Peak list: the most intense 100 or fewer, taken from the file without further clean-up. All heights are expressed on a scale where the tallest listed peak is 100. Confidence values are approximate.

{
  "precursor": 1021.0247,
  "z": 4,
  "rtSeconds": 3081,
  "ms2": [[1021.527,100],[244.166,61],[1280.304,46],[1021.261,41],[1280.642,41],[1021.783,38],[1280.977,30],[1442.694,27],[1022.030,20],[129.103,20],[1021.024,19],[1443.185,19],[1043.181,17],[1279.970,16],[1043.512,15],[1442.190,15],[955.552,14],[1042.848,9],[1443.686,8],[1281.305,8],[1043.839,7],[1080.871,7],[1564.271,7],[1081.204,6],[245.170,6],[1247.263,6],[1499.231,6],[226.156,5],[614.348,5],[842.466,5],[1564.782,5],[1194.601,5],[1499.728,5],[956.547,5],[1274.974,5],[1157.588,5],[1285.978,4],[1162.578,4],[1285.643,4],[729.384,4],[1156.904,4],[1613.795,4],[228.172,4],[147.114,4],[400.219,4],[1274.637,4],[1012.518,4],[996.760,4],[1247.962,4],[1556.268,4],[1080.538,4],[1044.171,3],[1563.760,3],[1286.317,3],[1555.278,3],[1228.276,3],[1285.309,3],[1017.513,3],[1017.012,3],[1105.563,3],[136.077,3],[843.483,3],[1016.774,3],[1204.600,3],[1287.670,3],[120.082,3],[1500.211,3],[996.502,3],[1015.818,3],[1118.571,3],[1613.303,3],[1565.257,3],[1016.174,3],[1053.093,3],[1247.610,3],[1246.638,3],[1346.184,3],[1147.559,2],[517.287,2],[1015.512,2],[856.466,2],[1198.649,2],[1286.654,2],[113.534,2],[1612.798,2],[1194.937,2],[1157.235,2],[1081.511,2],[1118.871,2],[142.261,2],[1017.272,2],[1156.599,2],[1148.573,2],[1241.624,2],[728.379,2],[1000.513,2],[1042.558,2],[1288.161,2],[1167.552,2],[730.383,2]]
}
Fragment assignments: y1 = 147.114 | y2 = 244.166 | y8^2+ = 517.287 | y26^2+ = 1563.760 | y26^3+ = 1042.848 | y27^3+ = 1080.538 | y29^3+ = 1156.599 | y33^3+ = 1285.309 | b2 = 228.172 | b4 = 400.219 | b6 = 614.348 | b7 = 729.384 | b8 = 842.466 | b9 = 955.552 | b24^2+ = 1346.184 | b32^3+ = 1241.624 | b33^3+ = 1279.970 | y1-H2O = 129.103 | y2-H2O = 226.156 | y21-H2O^2+ = 1274.637 | y26-NH3^2+ = 1555.278 | b15-H2O = 1612.798 | p-NH3^4+ = 1016.774 | p^4+ = 1021.024 | immonium F = 120.082 | immonium Y = 136.077 | y2 isotope = 245.170 | b7 isotope = 730.383 | b9 isotope = 956.547 | y26^3+ isotope = 1043.181 | y26^3+ 2nd isotope = 1043.512 | y26^3+ 3rd isotope = 1043.839 | y27^3+ isotope = 1080.871 | y27^3+ 2nd isotope = 1081.204 | b33^3+ isotope = 1280.304 | b33^3+ 2nd isotope = 1280.642 | b33^3+ 3rd isotope = 1280.977 | y33^3+ isotope = 1285.643 | y33^3+ 2nd isotope = 1285.978 | y33^3+ 3rd isotope = 1286.317 | y26^2+ isotope = 1564.271 | y26^2+ 2nd isotope = 1564.782 | b15-H2O isotope = 1613.795
Ranking:
* VKGDTLDIIPGYQDDILRVEMFGDEIDRIYELDPK, probability 90%
Theoretical neutral mass: 4080.0402 Da
Mass error: +7.2 ppm
Explained intensity: 50%
Bond coverage: 11 of 34
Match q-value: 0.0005
Protein match: UvrABC system protein B (uvrB, Q6LZA2)
Residues: 198-232
Organism: Methanococcus maripaludis

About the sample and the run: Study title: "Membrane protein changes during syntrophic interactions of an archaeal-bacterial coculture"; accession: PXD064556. The study covers Nitratidesulfovibrio vulgaris str. Hildenborough and Methanococcus maripaludis S2. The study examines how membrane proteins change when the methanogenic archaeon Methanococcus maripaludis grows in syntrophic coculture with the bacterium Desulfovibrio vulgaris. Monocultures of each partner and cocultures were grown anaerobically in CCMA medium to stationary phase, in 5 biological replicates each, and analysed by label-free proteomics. Sample conditions: treatment: monoculture; material: whole cells; medium: CCMA medium, anaerobic, 37 °C; time: stationary phase. enzyme=trypsin. The fragmentation method was HCD, and the measurements were made on Orbitrap Exploris 480.